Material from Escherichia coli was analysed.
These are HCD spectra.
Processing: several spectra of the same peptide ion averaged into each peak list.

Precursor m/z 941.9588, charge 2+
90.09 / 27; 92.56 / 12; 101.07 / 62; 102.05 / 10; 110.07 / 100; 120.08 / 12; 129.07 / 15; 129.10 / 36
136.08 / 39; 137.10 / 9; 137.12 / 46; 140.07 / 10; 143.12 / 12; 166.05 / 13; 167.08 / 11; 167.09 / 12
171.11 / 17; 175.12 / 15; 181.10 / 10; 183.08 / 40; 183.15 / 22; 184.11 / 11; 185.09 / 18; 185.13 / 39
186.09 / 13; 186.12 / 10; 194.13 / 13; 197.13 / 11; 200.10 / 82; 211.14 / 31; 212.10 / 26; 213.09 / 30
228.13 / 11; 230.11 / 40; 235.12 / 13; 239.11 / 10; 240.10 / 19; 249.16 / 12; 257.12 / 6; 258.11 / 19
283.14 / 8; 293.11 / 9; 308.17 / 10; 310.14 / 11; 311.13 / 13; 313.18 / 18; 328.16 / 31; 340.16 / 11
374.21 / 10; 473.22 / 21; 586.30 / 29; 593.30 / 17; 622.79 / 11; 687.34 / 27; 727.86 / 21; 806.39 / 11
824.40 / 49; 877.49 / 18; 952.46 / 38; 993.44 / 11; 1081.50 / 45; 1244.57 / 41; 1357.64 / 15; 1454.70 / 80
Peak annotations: y1 185.13 | y3 313.18 | y4 473.22 | y5 586.30 | y6 687.34 | y7 824.40 | y8 952.46 | y9 1081.50 | y10 1244.57 | y10^2+ 622.79 | y11 1357.64 | y12 1454.70 | y12^2+ 727.86 | b2 200.10 | b3 328.16 | y7-H2O 806.39 | b2-NH3 183.08 | b3-NH3 311.13 | internal-GA 129.07 | internal-PL-CO 183.15 | internal-PL 211.14 | internal-QT-H2O 212.10 | internal-QT 230.11 | internal-HT 239.11 | internal-EQ-H2O 240.10 | internal-QQ 257.12 | internal-EQ 258.11 | internal-YE 293.11 | internal-PLY 374.21 | immonium Q 101.07 | immonium E 102.05 | immonium H 110.07 | immonium Y 136.08
ID: AQQTPLYEQHTLC[Carbamidomethyl]GAR[Label:13C(6)15N(4)], very high
Mods: carbamidomethylation on C13 and a heavy SILAC label on R16; Elemental formula: C73[13C]6H125N21[15N]4O26S; Share of listed intensity explained: 69%; Bonds covered: 13 of 15; Protein match: Aminomethyltransferase (gcvT, P27248); Location: 2-17; Protein's organism: Escherichia coli